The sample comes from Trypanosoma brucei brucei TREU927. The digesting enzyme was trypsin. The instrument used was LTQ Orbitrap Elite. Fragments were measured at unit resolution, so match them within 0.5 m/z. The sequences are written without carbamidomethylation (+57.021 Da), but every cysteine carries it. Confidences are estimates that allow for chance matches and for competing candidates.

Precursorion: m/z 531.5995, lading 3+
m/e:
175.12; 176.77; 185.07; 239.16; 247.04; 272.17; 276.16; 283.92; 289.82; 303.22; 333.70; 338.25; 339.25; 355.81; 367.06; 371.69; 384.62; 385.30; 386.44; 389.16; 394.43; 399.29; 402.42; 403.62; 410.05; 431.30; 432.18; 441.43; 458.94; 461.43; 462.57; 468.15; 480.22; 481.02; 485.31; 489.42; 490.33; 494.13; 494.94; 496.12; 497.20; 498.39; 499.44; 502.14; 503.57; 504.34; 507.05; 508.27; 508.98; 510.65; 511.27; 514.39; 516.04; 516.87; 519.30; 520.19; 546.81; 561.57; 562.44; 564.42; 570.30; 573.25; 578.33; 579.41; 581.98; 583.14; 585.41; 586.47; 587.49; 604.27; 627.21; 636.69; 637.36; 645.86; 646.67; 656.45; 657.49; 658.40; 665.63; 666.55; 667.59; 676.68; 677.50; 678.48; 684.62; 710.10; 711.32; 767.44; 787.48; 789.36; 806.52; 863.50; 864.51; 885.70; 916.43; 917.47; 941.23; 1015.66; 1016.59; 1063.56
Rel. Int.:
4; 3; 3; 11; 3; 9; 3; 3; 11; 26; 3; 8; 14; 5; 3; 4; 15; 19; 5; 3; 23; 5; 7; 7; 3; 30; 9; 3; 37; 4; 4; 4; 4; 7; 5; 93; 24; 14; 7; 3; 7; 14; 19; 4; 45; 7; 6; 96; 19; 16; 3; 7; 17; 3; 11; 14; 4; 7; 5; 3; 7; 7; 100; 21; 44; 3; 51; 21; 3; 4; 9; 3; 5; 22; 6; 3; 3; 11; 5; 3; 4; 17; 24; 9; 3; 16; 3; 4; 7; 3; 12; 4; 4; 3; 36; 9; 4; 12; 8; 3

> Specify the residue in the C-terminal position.
It is arginine (R).

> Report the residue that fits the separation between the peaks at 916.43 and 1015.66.
Difference 99.23, in line with valine (V) (residue mass 99.07).

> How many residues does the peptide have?
12 residues in total.

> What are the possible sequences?
RLEQMEEVFQQR [99%]

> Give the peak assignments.
m/z 175.12: y1
m/z 289.82: y4++
m/z 303.22: y2
m/z 339.25: y5++
m/z 385.30: b6-H2O++
m/z 394.43: b6++
m/z 399.29: b3
m/z 431.30: y3
m/z 432.18: y3 isotope
m/z 458.94: b7++
m/z 499.44: b8-H2O++
m/z 508.27: b8++
m/z 578.33: y4
m/z 579.41: y4 isotope
m/z 581.98: b9++
m/z 645.86: b10++
m/z 658.40: b5
m/z 677.50: y5
m/z 678.48: y5 isotope
m/z 710.10: b11++ or y11-H2O++
m/z 787.48: b6
m/z 806.52: y6
m/z 916.43: b7
m/z 917.47: b7 isotope
m/z 1015.66: b8
m/z 1016.59: b8 isotope

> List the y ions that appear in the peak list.
y1, y2, y3, y4, y5 and y6.